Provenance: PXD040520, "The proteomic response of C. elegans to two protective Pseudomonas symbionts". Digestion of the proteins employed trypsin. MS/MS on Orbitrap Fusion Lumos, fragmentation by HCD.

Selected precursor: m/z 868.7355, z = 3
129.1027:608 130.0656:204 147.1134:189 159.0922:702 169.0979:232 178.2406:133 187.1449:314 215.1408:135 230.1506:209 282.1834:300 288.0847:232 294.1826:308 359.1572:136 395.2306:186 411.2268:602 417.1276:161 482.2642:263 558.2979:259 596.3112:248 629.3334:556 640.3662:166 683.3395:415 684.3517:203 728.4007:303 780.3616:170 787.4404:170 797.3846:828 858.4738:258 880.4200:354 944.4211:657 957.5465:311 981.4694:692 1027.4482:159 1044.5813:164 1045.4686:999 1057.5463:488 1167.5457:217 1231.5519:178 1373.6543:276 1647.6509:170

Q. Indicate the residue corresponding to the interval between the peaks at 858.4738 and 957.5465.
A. The gap is 99.0727, which matches valine (V), residue mass 99.0684.

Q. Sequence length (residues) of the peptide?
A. 23 amino acid residues.

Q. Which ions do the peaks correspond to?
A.
m/z 1045.4686: y9
m/z 797.3846: y7
m/z 159.0922: imm(W)
m/z 981.4694: y9-CH4SO
m/z 944.4211: y8
m/z 129.1027: y1-H2O
m/z 411.2268: internal-PALE
m/z 629.3334: internal-PALEFA
m/z 683.3395: y6
m/z 880.4200: y8-CH4SO
m/z 957.5465: b9
m/z 294.1826: y2
m/z 282.1834: internal-PAL
m/z 1373.6543: b13
m/z 482.2642: y4
m/z 558.2979: internal-PALEF
m/z 858.4738: b8
m/z 596.3112: y5
m/z 169.0979: internal-PA
m/z 288.0847: internal-N[+0.9840]GD
m/z 1167.5457: y10-CH4SO
m/z 230.1506: b2
m/z 147.1134: y1
m/z 395.2306: y3
m/z 1231.5519: y10
m/z 1647.6509: y14
m/z 787.4404: b7
m/z 640.3662: b6
m/z 417.1276: internal-N[+0.9840]GDE
m/z 1027.4482: y9-H2O

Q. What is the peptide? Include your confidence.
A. {"TKPALEFAVN[+0.9840]GDEWTM[+15.9949]NSNSTFK": "95%"}

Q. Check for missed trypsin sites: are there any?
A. Count: 0.